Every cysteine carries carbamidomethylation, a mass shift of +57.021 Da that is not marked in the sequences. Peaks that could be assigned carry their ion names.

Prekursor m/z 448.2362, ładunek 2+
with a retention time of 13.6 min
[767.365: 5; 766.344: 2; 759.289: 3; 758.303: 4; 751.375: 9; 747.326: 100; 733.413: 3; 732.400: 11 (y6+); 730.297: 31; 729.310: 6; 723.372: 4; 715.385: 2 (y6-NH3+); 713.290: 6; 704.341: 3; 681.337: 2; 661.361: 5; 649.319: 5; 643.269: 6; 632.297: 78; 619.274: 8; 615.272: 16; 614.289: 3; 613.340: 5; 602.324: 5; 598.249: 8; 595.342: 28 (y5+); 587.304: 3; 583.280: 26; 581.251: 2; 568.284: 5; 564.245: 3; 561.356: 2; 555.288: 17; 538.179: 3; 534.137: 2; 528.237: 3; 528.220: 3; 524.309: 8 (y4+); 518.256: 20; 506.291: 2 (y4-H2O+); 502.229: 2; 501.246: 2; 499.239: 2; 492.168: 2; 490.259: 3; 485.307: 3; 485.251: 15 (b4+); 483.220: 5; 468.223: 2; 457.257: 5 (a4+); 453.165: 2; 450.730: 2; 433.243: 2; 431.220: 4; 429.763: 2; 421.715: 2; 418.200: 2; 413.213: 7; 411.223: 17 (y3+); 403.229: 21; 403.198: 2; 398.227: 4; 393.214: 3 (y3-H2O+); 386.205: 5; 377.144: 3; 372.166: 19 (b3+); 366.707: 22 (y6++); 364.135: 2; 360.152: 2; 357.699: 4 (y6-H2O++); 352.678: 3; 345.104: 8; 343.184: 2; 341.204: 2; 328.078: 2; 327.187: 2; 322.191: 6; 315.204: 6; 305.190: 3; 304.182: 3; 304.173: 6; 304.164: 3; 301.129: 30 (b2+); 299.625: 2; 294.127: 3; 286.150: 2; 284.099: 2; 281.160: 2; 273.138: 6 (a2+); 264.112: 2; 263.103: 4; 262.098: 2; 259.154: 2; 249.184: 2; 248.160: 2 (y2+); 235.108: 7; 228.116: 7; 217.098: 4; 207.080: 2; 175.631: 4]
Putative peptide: YHALYTK
How sure: firm, 99%
Modified residues: none
Calculated mass: 894.4600 Da
Precursor error: -2.3 ppm
Cleavages seen: 5 of 6
Looks chimeric with: FDNDVER [z=2] - b2+ 263.103, b3+ 377.144, y3+ 403.229, y4+ 518.256, y5+ 632.297, y6+ 747.326

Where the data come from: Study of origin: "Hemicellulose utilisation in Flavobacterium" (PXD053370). The sample originates from Flavobacterium sp. F52. The sample: material: whole cells; medium: minimal A medium with glucose. Digest: trypsin. Run on Orbitrap Fusion.